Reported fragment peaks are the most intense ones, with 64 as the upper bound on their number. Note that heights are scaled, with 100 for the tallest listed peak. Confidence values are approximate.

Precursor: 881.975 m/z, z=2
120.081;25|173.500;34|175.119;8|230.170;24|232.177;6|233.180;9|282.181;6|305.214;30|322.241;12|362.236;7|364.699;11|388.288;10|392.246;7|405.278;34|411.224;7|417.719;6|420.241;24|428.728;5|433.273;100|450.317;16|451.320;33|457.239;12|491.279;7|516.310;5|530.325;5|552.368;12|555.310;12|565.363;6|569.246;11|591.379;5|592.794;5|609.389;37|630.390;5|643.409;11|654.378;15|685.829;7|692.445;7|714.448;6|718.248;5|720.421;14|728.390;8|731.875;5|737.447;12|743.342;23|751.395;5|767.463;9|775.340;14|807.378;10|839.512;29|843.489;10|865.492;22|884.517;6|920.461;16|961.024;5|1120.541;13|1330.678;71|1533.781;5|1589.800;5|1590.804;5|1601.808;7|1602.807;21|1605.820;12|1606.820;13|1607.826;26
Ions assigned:
175.119 y1
807.378 y7
920.461 y8
1120.541 y10
1330.678 y12
433.273 b1
530.325 b2
643.409 b3
714.448 b4
843.489 b5
405.278 a1
282.181 internal-PIA
411.224 internal-PIAE
305.214 whole tag
Proposed peptide: (+304.21)-QPIAEIGQIC(+57.02)SSR
Match probability: 0.99
Modifications: a TMTpro tag on the N-terminus and carbamidomethylation on C10
Chemical formula: C68[13C]7H128N20[15N]2O24S
Cleavages seen: 7 of 12
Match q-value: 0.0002
Protein's organism: Rattus norvegicus
Order taken from the database: G7-S12

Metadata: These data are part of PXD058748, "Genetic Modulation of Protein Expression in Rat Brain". Organism of origin: Rattus norvegicus. Sample details: material: whole brain. Proteins were digested with trypsin. Recorded with HCD fragmentation (instrument: Orbitrap Fusion).